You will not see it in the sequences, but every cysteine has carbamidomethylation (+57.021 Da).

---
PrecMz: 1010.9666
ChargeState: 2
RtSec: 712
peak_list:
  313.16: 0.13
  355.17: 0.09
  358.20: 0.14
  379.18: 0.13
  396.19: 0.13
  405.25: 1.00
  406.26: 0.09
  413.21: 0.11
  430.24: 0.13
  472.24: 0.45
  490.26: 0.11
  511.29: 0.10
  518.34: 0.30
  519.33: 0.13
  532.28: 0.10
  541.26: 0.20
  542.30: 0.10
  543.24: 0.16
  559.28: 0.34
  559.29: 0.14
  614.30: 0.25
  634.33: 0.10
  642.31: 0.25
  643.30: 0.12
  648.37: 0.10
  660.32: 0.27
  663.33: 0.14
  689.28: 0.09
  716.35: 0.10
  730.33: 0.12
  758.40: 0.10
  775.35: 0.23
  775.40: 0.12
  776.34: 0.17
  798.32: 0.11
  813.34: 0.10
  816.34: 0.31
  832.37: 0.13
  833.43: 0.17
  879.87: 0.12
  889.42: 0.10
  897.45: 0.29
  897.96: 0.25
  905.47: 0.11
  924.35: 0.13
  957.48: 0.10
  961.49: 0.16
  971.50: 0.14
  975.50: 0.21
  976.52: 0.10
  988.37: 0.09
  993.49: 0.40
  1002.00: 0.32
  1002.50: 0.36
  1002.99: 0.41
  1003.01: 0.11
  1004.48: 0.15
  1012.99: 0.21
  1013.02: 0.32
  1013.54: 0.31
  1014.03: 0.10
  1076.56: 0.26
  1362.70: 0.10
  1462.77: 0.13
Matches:
1. VEENSTN[Deamidated]GLTAEQELGSNK	80%
2. VEENSTNGLTAEQELGSN[Deamidated]K	10%
Too few site-determining ions to place the modification firmly.
Source protein: Peroxisomal membrane protein PEX30 (PEX30, Q06169) | Organism: Saccharomyces cerevisiae | Observed mass: 2019.919 Da
Peaks accounted for (first sequence): b(3) at 358.20, y(4) at 405.25, y(4) M+1 at 406.26, b(4) at 472.24, y(5) at 518.34, y(5) M+1 at 519.33, b(5)-H2O at 541.26, b(5) at 559.28, b(6)-H2O at 642.31, b(6) at 660.32, y(7)-NH3 or b(7)-NH3 at 758.40, b(7) or y(7) at 775.35, b(8) at 832.37, y(9)-H2O at 957.48, y(18)^2+ at 961.49, y(9) at 975.50, y(9) M+1 at 976.52, p-H2O^2+ at 1002.00, y(10) at 1076.56, y(14) at 1462.77

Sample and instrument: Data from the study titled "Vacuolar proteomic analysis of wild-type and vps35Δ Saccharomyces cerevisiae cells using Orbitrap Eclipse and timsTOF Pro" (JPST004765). The biological material was derived from Saccharomyces cerevisiae. Sample details: strain: BY4741; material: isolated vacuoles; genotype: vps35 deletion; time: stationary phase. Digested with trypsin. Fragment masses are of low resolution, good to about 0.5 m/z.